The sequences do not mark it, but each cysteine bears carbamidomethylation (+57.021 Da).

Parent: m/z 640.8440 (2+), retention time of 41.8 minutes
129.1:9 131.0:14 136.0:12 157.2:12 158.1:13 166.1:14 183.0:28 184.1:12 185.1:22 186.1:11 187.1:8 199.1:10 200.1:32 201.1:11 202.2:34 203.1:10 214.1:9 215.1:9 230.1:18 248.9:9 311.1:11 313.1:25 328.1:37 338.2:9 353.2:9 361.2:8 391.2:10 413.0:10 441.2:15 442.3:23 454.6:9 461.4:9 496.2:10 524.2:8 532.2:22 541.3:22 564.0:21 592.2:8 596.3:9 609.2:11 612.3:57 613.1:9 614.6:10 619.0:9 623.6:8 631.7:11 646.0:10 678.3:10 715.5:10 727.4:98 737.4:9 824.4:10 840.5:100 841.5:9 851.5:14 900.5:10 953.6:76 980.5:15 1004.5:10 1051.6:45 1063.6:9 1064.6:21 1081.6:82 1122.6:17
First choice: AQQLLDAVEQR[Label:13C(6)15N(4)] (prob. 0.99)
Chemical formula: C47[13C]6H91N13[15N]4O19 | Calculated monoisotopic mass: 1279.6760 Da | Precursor error: -2.0 ppm | Protein match: Uncharacterized protein C1orf122 (C1orf122, Q6ZSJ8) | Position in protein: 40-50 | Measured neutral mass: 1279.673 Da | Residues whose order the peaks leave open: A1-Q2
Assignments:
m/z 185.1: y1+
m/z 313.1: y2+
m/z 442.3: y3+
m/z 541.3: y4+
m/z 612.3: y5+
m/z 727.4: y6+
m/z 840.5: y7+
m/z 953.6: y8+
m/z 1081.6: y9+
m/z 200.1: b2+
m/z 328.1: b3+
m/z 441.2: b4+
m/z 1063.6: y9-H2O+
m/z 1064.6: y9-NH3+
m/z 183.0: b2-NH3+
m/z 311.1: b3-NH3+
m/z 631.7: p-H2O++
m/z 841.5: y7+ isotope

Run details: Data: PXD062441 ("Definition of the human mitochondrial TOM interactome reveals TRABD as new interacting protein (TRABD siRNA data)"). The biological source of the sample is Homo sapiens. Recorded for this sample: strain: HEK293 Flp-In T-REx; material: whole cell lysate; medium: SILAC DMEM high glucose with 10% dialyzed FBS; time: 72 h after siRNA transfection; silac mix: TRABD siRNA versus non-targeting siRNA. Digestion protease: trypsin. MS/MS on Orbitrap Ascend, fragmentation by HCD. Expect fragment mass errors of up to 0.5 m/z.